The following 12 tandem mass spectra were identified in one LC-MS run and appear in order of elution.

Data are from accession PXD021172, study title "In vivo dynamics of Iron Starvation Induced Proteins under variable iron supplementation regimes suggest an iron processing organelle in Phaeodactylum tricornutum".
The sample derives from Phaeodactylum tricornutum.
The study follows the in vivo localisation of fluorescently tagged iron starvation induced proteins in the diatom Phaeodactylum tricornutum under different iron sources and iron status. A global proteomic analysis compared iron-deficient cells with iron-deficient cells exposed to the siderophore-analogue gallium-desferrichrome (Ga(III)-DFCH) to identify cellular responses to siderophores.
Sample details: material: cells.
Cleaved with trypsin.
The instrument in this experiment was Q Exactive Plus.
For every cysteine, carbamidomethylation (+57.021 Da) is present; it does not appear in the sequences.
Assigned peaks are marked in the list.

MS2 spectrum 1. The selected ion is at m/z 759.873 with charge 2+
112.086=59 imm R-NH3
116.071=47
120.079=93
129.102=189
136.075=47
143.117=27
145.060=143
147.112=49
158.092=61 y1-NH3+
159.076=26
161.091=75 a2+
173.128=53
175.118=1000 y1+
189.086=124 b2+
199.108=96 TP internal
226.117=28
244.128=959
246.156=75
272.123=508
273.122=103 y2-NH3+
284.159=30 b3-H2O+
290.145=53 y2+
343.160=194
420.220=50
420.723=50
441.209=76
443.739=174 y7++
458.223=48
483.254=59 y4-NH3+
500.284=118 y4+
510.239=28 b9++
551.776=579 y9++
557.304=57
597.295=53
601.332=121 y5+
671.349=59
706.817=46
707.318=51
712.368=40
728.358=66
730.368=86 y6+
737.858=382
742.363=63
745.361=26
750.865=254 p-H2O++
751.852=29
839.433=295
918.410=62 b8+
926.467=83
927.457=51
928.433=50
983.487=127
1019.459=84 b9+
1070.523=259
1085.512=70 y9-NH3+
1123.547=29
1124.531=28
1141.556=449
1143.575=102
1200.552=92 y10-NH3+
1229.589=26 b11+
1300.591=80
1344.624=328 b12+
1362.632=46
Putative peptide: TSIDSERETPIDR (99%)

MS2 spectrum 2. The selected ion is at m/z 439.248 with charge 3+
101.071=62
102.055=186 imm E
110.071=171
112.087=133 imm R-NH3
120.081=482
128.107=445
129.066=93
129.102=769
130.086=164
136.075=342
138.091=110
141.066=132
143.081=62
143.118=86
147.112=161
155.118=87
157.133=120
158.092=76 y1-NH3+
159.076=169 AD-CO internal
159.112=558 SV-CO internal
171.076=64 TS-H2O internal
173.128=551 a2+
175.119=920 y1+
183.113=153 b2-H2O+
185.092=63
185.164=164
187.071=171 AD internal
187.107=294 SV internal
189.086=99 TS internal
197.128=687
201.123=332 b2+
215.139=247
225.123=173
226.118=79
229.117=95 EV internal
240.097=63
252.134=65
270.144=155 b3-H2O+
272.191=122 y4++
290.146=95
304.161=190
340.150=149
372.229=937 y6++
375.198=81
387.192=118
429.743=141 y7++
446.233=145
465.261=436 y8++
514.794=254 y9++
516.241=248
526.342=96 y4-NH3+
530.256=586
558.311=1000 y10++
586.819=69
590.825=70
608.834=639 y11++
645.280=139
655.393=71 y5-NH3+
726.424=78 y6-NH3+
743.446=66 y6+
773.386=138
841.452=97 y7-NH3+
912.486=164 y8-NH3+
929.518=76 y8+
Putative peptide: VTSVADAEVIRR (99%)

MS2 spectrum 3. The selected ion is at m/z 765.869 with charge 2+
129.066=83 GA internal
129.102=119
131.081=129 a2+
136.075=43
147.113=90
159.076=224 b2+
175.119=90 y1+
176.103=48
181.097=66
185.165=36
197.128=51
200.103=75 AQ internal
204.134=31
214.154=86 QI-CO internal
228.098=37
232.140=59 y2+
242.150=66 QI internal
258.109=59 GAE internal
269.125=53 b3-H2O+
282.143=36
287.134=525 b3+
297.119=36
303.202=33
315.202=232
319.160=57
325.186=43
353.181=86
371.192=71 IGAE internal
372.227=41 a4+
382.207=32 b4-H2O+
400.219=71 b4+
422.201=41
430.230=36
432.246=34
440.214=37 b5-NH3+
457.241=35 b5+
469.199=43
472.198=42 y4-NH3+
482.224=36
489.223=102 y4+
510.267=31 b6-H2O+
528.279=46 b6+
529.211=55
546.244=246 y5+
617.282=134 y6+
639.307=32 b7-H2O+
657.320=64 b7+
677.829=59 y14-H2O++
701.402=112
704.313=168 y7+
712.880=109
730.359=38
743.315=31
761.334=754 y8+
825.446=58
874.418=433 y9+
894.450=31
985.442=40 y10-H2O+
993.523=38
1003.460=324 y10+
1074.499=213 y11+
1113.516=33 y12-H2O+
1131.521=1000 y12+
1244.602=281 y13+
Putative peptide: SAQIGAEIGSAGPCGR (99%)

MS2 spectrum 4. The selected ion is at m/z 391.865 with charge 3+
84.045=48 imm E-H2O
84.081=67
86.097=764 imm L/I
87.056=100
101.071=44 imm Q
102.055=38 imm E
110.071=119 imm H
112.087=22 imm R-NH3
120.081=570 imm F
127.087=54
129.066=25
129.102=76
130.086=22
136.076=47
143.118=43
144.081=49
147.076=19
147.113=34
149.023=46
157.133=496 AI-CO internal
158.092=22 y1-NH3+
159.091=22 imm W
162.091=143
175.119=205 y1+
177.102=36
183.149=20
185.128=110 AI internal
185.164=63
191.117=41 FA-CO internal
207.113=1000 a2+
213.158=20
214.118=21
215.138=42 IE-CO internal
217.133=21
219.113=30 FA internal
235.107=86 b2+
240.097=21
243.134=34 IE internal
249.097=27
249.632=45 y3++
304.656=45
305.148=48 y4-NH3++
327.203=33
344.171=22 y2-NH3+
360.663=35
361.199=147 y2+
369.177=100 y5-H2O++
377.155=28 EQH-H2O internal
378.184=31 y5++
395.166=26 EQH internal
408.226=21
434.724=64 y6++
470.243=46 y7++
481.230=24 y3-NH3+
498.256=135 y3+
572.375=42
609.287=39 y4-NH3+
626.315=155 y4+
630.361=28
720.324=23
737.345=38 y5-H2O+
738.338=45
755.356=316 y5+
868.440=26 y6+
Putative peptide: SFAIEQHWR (99%)

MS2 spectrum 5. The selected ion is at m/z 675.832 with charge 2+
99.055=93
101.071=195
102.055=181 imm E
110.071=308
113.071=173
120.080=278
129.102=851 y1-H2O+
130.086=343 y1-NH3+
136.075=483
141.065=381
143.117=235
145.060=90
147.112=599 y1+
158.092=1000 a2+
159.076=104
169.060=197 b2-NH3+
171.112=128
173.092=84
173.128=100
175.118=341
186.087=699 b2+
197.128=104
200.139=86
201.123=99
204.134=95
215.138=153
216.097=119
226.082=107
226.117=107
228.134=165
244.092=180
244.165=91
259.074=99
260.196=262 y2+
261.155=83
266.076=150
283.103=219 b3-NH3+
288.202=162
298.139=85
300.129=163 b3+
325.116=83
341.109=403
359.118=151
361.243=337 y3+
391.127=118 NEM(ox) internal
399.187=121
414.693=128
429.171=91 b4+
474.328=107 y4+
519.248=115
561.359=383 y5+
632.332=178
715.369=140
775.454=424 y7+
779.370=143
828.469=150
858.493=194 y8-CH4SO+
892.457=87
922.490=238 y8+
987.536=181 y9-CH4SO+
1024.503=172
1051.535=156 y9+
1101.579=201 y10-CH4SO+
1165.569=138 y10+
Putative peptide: NANEM(ox)VDSLTLK (99%)

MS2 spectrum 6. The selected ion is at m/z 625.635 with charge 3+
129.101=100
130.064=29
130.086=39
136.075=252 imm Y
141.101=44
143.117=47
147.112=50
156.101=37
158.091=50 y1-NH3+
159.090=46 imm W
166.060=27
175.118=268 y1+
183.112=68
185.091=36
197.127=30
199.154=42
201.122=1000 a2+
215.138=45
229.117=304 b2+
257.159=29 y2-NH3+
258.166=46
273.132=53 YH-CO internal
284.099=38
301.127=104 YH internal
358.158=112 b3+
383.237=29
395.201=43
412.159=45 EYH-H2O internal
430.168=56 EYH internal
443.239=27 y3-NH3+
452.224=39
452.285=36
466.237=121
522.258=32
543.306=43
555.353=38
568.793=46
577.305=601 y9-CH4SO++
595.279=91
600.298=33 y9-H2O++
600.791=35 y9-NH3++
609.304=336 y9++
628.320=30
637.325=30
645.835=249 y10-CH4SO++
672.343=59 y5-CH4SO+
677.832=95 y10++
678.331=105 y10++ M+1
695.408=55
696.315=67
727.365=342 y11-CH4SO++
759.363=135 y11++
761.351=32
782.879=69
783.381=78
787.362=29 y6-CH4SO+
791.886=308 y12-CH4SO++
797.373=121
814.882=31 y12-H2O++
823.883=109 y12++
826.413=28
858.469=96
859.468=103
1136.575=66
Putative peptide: DLEYHPLRDEM(ox)WVR (90%)

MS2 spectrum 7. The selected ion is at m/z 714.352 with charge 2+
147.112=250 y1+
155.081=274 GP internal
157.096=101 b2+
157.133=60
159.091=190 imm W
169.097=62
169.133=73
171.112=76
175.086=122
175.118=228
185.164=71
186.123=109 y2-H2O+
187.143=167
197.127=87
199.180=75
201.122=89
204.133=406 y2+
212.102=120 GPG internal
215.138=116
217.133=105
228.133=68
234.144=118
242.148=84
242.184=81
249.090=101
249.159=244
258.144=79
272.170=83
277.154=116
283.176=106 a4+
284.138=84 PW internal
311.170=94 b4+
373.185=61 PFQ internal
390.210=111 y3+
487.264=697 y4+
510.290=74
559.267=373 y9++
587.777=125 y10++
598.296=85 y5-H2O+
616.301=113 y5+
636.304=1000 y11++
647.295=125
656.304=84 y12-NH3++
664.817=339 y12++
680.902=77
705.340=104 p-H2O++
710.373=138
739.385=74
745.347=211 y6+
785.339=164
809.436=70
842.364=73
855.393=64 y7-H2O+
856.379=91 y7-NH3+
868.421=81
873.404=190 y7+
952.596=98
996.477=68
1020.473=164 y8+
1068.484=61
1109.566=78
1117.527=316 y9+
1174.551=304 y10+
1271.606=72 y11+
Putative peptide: VGPGPFQEEPWGK (99%)

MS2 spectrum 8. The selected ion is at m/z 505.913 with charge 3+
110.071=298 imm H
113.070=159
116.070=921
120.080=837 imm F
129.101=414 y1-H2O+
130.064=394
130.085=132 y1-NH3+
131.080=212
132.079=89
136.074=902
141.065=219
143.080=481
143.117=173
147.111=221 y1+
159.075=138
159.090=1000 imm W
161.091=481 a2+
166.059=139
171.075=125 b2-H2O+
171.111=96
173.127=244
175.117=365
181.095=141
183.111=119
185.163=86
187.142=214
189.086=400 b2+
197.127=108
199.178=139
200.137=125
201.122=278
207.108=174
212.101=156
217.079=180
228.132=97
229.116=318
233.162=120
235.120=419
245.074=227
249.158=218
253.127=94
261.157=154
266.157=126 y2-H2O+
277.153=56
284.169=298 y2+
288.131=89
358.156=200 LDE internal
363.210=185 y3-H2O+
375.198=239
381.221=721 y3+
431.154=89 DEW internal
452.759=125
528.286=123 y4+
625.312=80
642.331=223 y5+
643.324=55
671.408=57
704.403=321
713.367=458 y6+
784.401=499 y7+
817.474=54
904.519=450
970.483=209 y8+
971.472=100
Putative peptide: STLDEWAANFPHK (99%)

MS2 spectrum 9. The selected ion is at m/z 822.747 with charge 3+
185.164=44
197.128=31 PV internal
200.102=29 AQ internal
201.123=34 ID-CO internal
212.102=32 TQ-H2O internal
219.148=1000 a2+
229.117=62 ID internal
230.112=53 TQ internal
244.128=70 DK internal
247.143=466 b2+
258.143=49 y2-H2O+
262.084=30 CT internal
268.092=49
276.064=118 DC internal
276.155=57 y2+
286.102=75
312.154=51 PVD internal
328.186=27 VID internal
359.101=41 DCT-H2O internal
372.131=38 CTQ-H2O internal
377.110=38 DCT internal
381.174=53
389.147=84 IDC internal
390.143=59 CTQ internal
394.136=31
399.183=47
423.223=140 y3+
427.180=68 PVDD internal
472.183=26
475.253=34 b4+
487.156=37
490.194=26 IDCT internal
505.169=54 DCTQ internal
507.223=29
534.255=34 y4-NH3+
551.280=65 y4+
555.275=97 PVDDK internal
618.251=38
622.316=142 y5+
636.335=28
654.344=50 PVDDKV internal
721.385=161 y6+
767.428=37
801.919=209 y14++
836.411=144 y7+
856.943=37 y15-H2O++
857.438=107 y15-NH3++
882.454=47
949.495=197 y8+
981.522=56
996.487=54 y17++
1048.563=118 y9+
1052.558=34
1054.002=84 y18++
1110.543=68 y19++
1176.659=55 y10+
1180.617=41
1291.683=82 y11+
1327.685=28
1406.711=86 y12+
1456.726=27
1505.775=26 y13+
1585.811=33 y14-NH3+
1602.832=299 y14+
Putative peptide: FVIDCTQPVDDKVLDVAQFEK (99%)

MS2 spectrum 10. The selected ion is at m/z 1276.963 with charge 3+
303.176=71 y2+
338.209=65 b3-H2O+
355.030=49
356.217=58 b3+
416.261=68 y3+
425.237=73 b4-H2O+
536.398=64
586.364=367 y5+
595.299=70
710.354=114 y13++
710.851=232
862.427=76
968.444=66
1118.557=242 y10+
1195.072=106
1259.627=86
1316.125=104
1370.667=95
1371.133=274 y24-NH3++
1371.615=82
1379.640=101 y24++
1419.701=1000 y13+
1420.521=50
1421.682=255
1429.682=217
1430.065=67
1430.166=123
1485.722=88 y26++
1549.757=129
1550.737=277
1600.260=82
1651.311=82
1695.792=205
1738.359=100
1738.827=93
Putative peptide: EILSSTVELVQNEYQGNTKFEPGFGSLCDAVIQR (90%)

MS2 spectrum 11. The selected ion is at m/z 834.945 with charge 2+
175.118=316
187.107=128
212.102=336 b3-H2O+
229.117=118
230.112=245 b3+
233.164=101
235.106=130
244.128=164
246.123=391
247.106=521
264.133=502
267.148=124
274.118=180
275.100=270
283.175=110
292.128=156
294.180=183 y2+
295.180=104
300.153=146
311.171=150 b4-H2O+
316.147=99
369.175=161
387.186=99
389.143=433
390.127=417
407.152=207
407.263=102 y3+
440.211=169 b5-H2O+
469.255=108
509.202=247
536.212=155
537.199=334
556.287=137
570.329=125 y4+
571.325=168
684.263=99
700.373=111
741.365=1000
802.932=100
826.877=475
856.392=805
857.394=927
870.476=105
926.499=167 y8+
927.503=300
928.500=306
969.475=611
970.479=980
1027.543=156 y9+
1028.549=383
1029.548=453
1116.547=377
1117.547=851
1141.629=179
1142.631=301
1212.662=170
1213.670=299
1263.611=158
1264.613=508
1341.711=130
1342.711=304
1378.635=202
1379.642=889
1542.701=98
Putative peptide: AASVEALTGGIEYLFK (90%)
Further peaks fit a co-eluting peptide: QYDFFIDGQSFFR, charge 2, m/z 835.39; its peaks: y1+ 175.118, b2+ 292.128, b3+ 407.152, y3+ 469.255, y4+ 556.287, y6+ 741.365, y7+ 856.392, y8+ 969.475, y9+ 1116.547, y10+ 1263.611, y11+ 1378.635

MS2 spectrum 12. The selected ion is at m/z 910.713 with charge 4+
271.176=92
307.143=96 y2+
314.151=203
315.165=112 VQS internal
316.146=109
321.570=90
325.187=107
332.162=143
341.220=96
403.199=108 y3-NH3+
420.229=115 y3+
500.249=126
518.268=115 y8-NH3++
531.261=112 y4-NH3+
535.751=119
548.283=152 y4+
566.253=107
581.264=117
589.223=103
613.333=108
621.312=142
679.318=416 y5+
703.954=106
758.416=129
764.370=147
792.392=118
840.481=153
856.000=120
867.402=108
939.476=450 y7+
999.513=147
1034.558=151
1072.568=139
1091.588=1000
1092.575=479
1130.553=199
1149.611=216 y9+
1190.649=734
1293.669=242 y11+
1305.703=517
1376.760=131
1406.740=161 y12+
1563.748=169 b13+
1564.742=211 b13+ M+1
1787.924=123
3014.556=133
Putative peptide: FVDNEEDLRNAFIQVQSEVIGSPIFIMQLCK (90%)